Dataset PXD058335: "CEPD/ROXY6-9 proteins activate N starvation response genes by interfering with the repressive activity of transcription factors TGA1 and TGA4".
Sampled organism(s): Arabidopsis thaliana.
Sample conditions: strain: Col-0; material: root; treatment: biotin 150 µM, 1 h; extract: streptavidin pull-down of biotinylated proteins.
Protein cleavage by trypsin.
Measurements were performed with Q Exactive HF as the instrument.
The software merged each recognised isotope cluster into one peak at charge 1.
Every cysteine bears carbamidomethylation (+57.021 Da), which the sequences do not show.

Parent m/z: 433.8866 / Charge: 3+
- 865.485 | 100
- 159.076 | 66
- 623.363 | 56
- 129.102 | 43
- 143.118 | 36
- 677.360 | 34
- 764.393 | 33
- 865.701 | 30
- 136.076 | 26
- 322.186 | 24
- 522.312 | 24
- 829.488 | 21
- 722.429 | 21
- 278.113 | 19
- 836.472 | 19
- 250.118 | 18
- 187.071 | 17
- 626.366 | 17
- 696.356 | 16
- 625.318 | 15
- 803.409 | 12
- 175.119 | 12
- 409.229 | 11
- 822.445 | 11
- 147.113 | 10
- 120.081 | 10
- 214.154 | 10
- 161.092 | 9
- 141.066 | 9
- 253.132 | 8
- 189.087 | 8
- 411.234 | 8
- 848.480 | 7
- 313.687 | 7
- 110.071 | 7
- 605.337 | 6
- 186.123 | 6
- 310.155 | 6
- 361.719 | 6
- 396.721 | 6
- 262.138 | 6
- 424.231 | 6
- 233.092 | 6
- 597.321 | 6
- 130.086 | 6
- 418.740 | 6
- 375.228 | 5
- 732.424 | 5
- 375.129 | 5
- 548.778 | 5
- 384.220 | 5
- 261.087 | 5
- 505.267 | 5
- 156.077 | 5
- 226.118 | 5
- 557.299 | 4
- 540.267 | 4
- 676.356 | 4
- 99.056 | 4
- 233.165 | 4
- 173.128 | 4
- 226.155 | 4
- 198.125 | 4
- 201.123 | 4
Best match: DANYNVTLRPH (confidence 0.99)
Modified residues: none
Calculated monoisotopic mass: 1298.6367 Da
Cleavages seen: 8 of 10
Measured neutral mass: 1298.638 Da
Residues the ladder does not order: D1-A2, N3-Y4
Fragment annotation:
- 865.485 | 100 (?)
- 159.076 | 66 (a2)
- 623.363 | 56 (y5)
- 129.102 | 43 (?)
- 143.118 | 36 (?)
- 677.360 | 34 (?)
- 764.393 | 33 (?)
- 865.701 | 30 (?)
- 136.076 | 26 (Y immonium)
- 322.186 | 24 (?)
- 522.312 | 24 (y4)
- 829.488 | 21 (?)
- 722.429 | 21 (y6)
- 278.113 | 19 (?)
- 836.472 | 19 (y7)
- 250.118 | 18 (?)
- 187.071 | 17 (b2)
- 626.366 | 17 (?)
- 696.356 | 16 (?)
- 625.318 | 15 (?)
- 803.409 | 12 (?)
- 175.119 | 12 (?)
- 409.229 | 11 (y3)
- 822.445 | 11 (?)
- 147.113 | 10 (?)
- 120.081 | 10 (?)
- 214.154 | 10 (?)
- 161.092 | 9 (?)
- 141.066 | 9 (?)
- 253.132 | 8 (y2)
- 189.087 | 8 (?)
- 411.234 | 8 (?)
- 848.480 | 7 (?)
- 313.687 | 7 (?)
- 110.071 | 7 (H immonium)
- 605.337 | 6 (?)
- 186.123 | 6 (?)
- 310.155 | 6 (?)
- 361.719 | 6 (y6^2+)
- 396.721 | 6 (?)
- 262.138 | 6 (?)
- 424.231 | 6 (?)
- 233.092 | 6 (?)
- 597.321 | 6 (?)
- 130.086 | 6 (?)
- 418.740 | 6 (y7^2+)
- 375.228 | 5 (?)
- 732.424 | 5 (?)
- 375.129 | 5 (?)
- 548.778 | 5 (y9-NH3^2+)
- 384.220 | 5 (?)
- 261.087 | 5 (?)
- 505.267 | 5 (?)
- 156.077 | 5 (y1)
- 226.118 | 5 (?)
- 557.299 | 4 (y9^2+)
- 540.267 | 4 (?)
- 676.356 | 4 (?)
- 99.056 | 4 (?)
- 233.165 | 4 (?)
- 173.128 | 4 (?)
- 226.155 | 4 (?)
- 198.125 | 4 (?)
- 201.123 | 4 (?)